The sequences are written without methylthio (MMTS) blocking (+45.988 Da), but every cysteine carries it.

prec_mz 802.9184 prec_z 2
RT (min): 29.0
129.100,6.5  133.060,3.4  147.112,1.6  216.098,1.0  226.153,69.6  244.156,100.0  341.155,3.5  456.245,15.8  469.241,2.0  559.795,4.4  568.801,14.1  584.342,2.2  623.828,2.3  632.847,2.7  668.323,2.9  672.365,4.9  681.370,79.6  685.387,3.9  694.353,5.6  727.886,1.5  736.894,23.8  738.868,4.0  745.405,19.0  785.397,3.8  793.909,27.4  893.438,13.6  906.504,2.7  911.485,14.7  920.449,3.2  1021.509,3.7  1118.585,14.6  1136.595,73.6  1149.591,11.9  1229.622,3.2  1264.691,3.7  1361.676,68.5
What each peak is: y1 = 147.112 | a2 = 216.098 | y2-H2O = 226.153 | y4 = 456.245 | b4 = 469.241 | y10-H2O(2+) = 559.795 | y10(2+) = 568.801 | y5 = 584.342 | b11(2+) = 623.828 | y11(2+) = 632.847 | internal-PETKPD = 668.323 | y12-H2O(2+) = 672.365 | y12(2+) = 681.370 | y6 = 685.387 | b6 = 694.353 | y13-NH3(2+) = 736.894 | y13(2+) = 745.405 | p-H2O(2+) = 793.909 | y8 = 911.485 | b8 = 920.449 | y10-H2O = 1118.585 | y10 = 1136.595 | b10 = 1149.591 | b11-NH3 = 1229.622 | y11 = 1264.691 | b12 = 1361.676
Best match: DQPKPQPETKPDPK (prob. 99%)
Formula: C70H113N19O24
Theoretical neutral mass: 1603.8206 Da
Bonds covered: 11 of 13
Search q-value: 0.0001
From protein: Uncharacterized protein (POCTA_138.1.T0090058, A0A8S1SCR8)
Position in protein: 2416-2429

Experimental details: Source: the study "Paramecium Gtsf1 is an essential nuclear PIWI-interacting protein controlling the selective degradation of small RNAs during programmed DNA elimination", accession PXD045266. organism=Paramecium triaurelia. Recorded for this sample: strain: 51; material: whole cells; time: about 1.5 h before onset of autogamy; extract: anti-FLAG immunoprecipitation. Protein cleavage by trypsin. Spectra were acquired on LTQ Orbitrap Elite.